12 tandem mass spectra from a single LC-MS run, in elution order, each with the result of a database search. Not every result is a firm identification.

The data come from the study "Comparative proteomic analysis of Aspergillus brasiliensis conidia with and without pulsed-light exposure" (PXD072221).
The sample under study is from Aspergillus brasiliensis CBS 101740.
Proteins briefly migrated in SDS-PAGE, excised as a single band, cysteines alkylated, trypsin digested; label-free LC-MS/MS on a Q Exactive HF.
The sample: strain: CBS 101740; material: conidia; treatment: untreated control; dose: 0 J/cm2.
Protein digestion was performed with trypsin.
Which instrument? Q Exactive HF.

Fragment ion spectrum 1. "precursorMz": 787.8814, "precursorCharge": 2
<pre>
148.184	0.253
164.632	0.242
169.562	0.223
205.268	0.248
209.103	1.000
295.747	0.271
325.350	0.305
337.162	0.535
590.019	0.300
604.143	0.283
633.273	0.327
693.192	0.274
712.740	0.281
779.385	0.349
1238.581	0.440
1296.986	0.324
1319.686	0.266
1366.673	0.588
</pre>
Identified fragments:
| m/z | ion |
|---|---|
| 1238.58 | y11 |
| 1366.67 | y12 +Q |
| 209.10 | b2 +AH |
| 337.16 | b3 +Q |
Possible sequences: {"AHQASEAGVEEYRK": "low"}

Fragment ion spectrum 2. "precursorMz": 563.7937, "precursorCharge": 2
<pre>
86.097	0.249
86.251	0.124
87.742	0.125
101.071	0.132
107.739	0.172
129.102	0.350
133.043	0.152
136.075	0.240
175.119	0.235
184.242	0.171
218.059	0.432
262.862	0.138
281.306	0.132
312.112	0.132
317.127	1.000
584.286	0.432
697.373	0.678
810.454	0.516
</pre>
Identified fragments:
| m/z | ion |
|---|---|
| 175.12 | y1 +R |
| 584.29 | y5 |
| 697.37 | y6 +I |
| 810.45 | y7 +I |
| 218.06 | b2 +C[Carbamidomethyl]G |
| 317.13 | b3 +V |
| 133.04 | a1 |
| 86.10 | imm. L/I |
Possible sequences: {"C[Carbamidomethyl]GVIITGHNR": "very high"}

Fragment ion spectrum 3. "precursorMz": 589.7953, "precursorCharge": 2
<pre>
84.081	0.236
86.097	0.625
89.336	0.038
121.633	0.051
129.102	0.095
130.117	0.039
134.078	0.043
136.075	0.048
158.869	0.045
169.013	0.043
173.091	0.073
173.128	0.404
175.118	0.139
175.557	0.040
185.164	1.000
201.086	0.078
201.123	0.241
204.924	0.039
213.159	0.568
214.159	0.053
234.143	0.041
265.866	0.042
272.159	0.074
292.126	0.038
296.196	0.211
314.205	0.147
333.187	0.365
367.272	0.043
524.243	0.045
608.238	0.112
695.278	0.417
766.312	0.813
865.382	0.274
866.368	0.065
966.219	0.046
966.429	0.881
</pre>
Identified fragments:
| m/z | ion |
|---|---|
| 175.12 | y1 +R |
| 333.19 | y3 +GT |
| 608.24 | y5 +C[Carbamidomethyl]D |
| 695.28 | y6 +S |
| 766.31 | y7 +A |
| 865.38 | y8 +V |
| 966.43 | y9 +T |
| 213.16 | b2 +IV |
| 314.21 | b3 +T |
| 524.24 | y10-H2O++ |
| 296.20 | b3-H2O |
| 185.16 | a2 |
| 173.13 | int(VT-CO) |
| 201.12 | int(VT) |
| 272.16 | int(TVA) |
| 86.10 | imm. L/I |
Possible sequences: {"IVTVASC[Carbamidomethyl]DGTR": "very high"}

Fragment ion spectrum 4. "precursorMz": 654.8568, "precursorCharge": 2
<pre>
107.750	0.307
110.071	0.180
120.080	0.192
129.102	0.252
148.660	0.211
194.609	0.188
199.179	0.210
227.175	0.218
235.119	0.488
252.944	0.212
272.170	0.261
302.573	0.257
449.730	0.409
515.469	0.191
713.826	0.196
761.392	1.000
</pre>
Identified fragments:
| m/z | ion |
|---|---|
| 272.17 | y2 +PR |
| 761.39 | y7 |
| 449.73 | y8++ +H |
| 227.18 | b2 +LL |
| 199.18 | a2 |
| 235.12 | int(PH) |
| 110.07 | imm. H |
Possible sequences: {"LLSPHPAGTYPR": "high"}

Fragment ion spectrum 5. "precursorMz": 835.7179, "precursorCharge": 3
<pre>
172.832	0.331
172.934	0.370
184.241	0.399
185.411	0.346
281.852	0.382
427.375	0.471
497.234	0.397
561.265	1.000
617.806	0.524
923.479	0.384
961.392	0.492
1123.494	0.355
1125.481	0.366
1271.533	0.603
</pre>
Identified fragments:
| m/z | ion |
|---|---|
| 1271.53 | y10 |
| 497.23 | b8++ |
| 561.27 | b9++ +Q |
| 617.81 | b10++ +L |
Possible sequences: {"FREHHSQAQLFYNSMSEHEK": "low"}

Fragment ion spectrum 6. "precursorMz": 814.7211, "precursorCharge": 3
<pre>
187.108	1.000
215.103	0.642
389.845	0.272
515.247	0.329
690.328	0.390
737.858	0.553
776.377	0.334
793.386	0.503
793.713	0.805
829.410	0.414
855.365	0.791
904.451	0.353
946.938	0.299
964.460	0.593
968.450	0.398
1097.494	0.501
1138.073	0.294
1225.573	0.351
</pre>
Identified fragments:
| m/z | ion |
|---|---|
| 855.37 | y8 |
| 968.45 | y9 +I |
| 1097.49 | y10 +E |
| 1225.57 | y11 +K |
| 964.46 | y19++ |
| 776.38 | y23+++ |
| 215.10 | b2 +DV |
| 515.25 | b5 +GDK |
| 829.41 | b9 |
| 737.86 | b15++ |
| 904.45 | y9-CH4SO |
| 690.33 | y13-H2O++ |
| 187.11 | a2 |
| 793.39 | prec-CH4SO+++ |
| 793.71 | prec-CH4SO+++ iso1 |
Possible sequences: {"DVGDKAGSVTDTAKEITTGGMNM[Oxidation]K": "low", "DVGDKAGSVTDTAKEITTGGM[Oxidation]NMK": "low"}

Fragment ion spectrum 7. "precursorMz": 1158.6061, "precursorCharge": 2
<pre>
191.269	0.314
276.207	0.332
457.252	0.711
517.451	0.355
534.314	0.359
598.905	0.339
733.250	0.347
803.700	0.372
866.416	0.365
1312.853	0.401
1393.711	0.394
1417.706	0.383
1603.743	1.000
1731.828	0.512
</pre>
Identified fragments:
| m/z | ion |
|---|---|
| 457.25 | y4 |
| 1603.74 | y15 |
| 1731.83 | y16 +K |
| 866.42 | y16++ |
| 1417.71 | b14 |
Possible sequences: {"VTGITIKGENTTSDEISIPNAR": "low"}

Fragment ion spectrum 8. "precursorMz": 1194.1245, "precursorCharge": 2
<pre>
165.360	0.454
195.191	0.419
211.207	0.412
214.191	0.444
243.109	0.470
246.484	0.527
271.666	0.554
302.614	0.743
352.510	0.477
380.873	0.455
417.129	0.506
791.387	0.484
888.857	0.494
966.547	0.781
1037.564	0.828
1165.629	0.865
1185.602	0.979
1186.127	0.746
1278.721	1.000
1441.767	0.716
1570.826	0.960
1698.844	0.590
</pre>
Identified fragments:
| m/z | ion |
|---|---|
| 966.55 | b8 |
| 1037.56 | b9 +A |
| 1165.63 | b10 +Q |
| 1278.72 | b11 +L |
| 1441.77 | b12 +Y |
| 1570.83 | b13 +E |
| 1185.60 | prec-NH3++ |
| 243.11 | int(QN) |
Possible sequences: {"RVAYSLYLAQLYEQNNQVSK": "high"}

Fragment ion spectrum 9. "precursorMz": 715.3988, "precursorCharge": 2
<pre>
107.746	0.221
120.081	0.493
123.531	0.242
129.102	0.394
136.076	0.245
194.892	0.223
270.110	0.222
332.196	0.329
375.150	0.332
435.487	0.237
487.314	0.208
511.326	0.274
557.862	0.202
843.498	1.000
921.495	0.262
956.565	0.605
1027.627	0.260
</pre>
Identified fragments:
| m/z | ion |
|---|---|
| 487.31 | y4 |
| 843.50 | y8 |
| 956.57 | y9 +L |
| 1027.63 | y10 +A |
| 129.10 | y1-H2O |
| 375.15 | int(SSEA) |
Possible sequences: {"VSSEALGAVEQIVK": "high"}

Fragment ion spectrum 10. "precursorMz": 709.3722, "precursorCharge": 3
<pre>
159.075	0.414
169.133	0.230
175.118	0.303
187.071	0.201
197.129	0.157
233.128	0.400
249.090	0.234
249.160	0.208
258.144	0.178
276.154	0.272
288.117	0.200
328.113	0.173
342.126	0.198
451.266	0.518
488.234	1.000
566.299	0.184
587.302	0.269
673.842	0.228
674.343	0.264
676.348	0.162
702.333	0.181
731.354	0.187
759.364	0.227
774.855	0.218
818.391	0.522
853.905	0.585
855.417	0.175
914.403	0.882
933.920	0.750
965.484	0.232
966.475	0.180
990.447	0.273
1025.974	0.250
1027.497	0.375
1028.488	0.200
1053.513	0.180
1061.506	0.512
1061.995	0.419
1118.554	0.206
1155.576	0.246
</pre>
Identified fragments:
| m/z | ion |
|---|---|
| 276.15 | y2 +EK |
| 488.23 | y4 +PD |
| 587.30 | y5 +V |
| 702.33 | y6 +D |
| 914.40 | y8 +PD |
| 1027.50 | y9 +L |
| 1155.58 | y10 +K |
| 965.48 | y17++ |
| 676.35 | y18+++ +P |
| 197.13 | b2 +VP |
| 258.14 | y2-H2O |
| 169.13 | a2 |
| 328.11 | int(PDD) |
| 342.13 | int(PDE) |
Possible sequences: {"VPYGDVNLLKLPDDVPDEK": "high"}

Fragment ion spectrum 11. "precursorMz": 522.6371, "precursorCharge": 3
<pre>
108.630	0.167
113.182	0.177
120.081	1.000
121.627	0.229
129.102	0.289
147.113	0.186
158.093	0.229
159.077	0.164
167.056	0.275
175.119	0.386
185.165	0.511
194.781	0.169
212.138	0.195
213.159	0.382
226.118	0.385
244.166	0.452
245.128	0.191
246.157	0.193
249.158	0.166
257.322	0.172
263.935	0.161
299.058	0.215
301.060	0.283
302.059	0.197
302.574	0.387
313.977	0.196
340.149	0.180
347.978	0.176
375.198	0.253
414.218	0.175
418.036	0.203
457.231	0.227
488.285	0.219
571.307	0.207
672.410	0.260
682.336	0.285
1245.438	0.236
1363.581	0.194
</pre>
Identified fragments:
| m/z | ion |
|---|---|
| 147.11 | y1 +K |
| 244.17 | y2 +P |
| 672.41 | y6 |
| 213.16 | b2 +LV |
| 457.23 | b4 +ED |
| 682.34 | b6 +PQ |
| 129.10 | y1-H2O |
| 185.17 | a2 |
| 120.08 | imm. F |
Possible sequences: {"LVEDPQIVAPFLPK": "high"}

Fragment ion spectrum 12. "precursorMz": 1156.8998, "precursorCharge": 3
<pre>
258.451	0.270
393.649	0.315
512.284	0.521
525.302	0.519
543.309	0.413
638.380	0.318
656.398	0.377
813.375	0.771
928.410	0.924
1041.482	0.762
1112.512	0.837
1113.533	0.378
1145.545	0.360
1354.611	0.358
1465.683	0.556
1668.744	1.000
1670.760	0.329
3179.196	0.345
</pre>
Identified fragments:
| m/z | ion |
|---|---|
| 512.28 | y4 |
| 813.38 | y7 +GED |
| 928.41 | y8 +D |
| 1041.48 | y9 +L |
| 1112.51 | y10 +A |
| 1354.61 | y12 +NQ |
| 1668.74 | y15 +ADQ |
| 543.31 | b5 |
| 656.40 | b6 +I |
| 525.30 | b5-H2O |
| 638.38 | b6-H2O |
Possible sequences: {"ISIQTIQNTSTETAQAIADQNQALDGEDFFAK": "high"}